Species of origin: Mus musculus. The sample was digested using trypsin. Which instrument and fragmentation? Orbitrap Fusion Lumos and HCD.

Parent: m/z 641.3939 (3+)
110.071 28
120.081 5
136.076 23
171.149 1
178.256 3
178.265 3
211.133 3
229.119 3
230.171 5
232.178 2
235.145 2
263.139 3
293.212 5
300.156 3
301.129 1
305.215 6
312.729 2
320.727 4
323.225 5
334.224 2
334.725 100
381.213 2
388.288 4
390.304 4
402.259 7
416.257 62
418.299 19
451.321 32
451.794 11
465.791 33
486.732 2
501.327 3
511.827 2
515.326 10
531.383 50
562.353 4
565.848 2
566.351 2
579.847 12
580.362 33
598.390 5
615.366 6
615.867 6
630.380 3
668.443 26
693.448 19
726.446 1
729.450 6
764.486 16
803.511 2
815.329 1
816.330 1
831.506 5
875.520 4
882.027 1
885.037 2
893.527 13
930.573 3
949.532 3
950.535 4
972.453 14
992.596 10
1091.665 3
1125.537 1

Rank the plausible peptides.
1) (tmtpro)-IIHYVVEALEK(tmtpro) | secure

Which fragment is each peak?
110.071 H immonium
136.076 Y immonium
229.119 int VE
235.145 int YV-CO
263.139 int YV
300.156 int VEA
301.129 int HY
305.215 cleaved tag
334.725 b3++
390.304 a1
416.257 b4++
418.299 b1
451.321 y1
465.791 b5++
515.326 b6++
531.383 b2
562.353 y2-H2O
579.847 b7++
580.362 y2
615.366 b8++
615.867 b8++ isotope
668.443 b3
693.448 y3
764.486 y4
803.511 a4
831.506 b4
875.520 y5-H2O
893.527 y5
930.573 b5
992.596 y6
1091.665 y7
Likely interfering peptide: (tmtpro)-LPDVYGVFQFK(tmtpro), 3+, precursor 641.04. Ions: y2 598.390, b3 630.380, y3 726.446, b4 729.450, b6 949.532